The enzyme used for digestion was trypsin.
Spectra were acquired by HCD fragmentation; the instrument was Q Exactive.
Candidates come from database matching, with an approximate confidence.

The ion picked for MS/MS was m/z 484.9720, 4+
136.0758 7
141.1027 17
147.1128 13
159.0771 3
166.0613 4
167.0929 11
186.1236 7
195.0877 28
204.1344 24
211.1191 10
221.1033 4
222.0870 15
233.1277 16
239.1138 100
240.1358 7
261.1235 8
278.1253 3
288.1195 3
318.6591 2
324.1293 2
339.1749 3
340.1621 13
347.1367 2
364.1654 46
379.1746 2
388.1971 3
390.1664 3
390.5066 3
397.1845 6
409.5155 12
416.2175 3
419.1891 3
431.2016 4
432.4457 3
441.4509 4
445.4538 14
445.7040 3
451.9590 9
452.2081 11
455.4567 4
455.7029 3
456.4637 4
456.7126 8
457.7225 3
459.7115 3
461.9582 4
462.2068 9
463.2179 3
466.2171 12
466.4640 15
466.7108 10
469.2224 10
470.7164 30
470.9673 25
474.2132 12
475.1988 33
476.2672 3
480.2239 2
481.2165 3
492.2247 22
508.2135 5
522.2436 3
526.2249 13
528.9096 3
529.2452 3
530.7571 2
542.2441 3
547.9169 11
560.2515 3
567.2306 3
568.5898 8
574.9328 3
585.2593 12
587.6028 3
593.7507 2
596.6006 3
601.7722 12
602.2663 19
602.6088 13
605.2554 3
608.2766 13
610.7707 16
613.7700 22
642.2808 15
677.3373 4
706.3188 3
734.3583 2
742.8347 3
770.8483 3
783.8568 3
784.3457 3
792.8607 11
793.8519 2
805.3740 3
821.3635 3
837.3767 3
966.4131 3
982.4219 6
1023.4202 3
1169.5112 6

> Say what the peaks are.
{"y1": 147.1128, "y2": 204.1344, "y3": 364.1654, "y4": 492.2247, "y5": 734.3583, "y8++": 593.7507, "y9++": 642.2808, "y10++": 706.3188, "y11++": 770.8483, "y14++++": 459.7115, "b2": 239.1138, "b3": 340.1621, "b4": 397.1845, "b5": 526.2249, "b8++": 457.7225, "b9++": 522.2436, "b10++": 602.2663, "y2-H2O": 186.1236, "y3-NH3": 347.1367, "y4-H2O": 474.2132, "y4-NH3": 475.1988, "b2-H2O": 221.1033, "b4-H2O": 379.1746, "b5-H2O": 508.2135, "b6-H2O++": 318.6591, "a2": 211.1191, "internal TGE": 288.1195, "internal PYE": 390.1664, "internal TGEK": 416.2175, "Imm-Y": 136.0758}

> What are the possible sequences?
1. THTGEKPYEC(cam)K(gg)QC(cam)GK - 99%